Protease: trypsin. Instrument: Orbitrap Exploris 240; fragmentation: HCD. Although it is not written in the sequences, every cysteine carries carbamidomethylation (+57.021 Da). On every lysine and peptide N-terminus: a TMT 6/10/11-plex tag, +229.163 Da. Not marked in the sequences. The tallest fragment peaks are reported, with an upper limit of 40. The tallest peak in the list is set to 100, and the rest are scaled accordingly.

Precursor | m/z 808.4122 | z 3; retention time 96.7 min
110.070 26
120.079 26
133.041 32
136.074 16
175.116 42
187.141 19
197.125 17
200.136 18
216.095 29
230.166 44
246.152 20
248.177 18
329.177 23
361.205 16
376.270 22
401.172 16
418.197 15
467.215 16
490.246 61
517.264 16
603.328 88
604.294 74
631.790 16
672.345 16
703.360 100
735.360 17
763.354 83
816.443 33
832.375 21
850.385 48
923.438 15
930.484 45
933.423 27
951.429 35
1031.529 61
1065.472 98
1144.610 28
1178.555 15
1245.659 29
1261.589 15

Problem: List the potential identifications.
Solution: MELCSTNITLTNLVSVNER - 99%

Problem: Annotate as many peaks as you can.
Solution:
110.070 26 ?
120.079 26 ?
133.041 32 C(cam) immonium
136.074 16 ?
175.116 42 y1
187.141 19 ?
197.125 17 ?
200.136 18 ?
216.095 29 internal TN
230.166 44 cleaved tag
246.152 20 ?
248.177 18 ?
329.177 23 internal TNI
361.205 16 b1
376.270 22 ?
401.172 16 y3-NH3
418.197 15 y3
467.215 16 ?
490.246 61 b2
517.264 16 y4
603.328 88 b3
604.294 74 y5
631.790 16 ?
672.345 16 ?
703.360 100 y6
735.360 17 a4
763.354 83 b4
816.443 33 y7
832.375 21 b5-H2O
850.385 48 b5
923.438 15 a6
930.484 45 y8
933.423 27 b6-H2O
951.429 35 b6
1031.529 61 y9
1065.472 98 b7
1144.610 28 y10
1178.555 15 b8
1245.659 29 y11
1261.589 15 b9-H2O